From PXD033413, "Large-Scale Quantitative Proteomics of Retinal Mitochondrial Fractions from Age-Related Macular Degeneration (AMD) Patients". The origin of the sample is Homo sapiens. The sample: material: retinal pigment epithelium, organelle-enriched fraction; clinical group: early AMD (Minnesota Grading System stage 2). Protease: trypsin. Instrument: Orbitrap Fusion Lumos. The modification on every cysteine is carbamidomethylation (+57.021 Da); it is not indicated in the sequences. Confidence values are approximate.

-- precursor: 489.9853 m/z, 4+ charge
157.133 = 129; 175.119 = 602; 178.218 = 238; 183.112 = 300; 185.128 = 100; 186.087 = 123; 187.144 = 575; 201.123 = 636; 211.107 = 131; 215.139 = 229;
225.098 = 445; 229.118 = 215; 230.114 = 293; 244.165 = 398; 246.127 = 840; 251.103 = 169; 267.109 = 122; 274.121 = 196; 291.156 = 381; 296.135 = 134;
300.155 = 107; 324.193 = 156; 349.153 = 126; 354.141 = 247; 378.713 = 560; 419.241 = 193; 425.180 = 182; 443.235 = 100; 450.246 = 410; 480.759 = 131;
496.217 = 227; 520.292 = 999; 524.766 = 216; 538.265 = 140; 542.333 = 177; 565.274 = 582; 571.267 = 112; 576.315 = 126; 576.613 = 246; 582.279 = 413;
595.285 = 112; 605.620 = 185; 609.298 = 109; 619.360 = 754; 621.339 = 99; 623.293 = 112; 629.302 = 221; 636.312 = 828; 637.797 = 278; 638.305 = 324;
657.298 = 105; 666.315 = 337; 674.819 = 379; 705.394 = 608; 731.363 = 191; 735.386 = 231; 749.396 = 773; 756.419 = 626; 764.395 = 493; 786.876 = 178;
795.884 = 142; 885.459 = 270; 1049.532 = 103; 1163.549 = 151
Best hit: AASHELGQDYEHVTMLR - confident
Calculated monoisotopic mass: 1955.9160 Da | Intensity explained: 43% | Bond coverage: 15 of 16 | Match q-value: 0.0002 | Source protein: Spectrin beta chain, non-erythrocytic 2 (SPTBN2, O15020) | Residues the ladder does not order: M15-L16
Assignments:
175.119,y1
419.241,y3
520.292,y4
619.360,y5
756.419,y6
378.713,y6 2+
885.459,y7
443.235,y7 2+
524.766,y8 2+
1163.549,y9
582.279,y9 2+
674.819,y11 2+
731.363,y12 2+
795.884,y13 2+
576.613,y14 3+
605.620,y15 3+
629.302,y16 3+
230.114,b3
496.217,b5
609.298,b6
666.315,b7
637.797,y10-NH3 2+
786.876,y13-H2O 2+
296.135,internal ASH
300.155,internal ELG
354.141,internal SHE
425.180,internal ASHE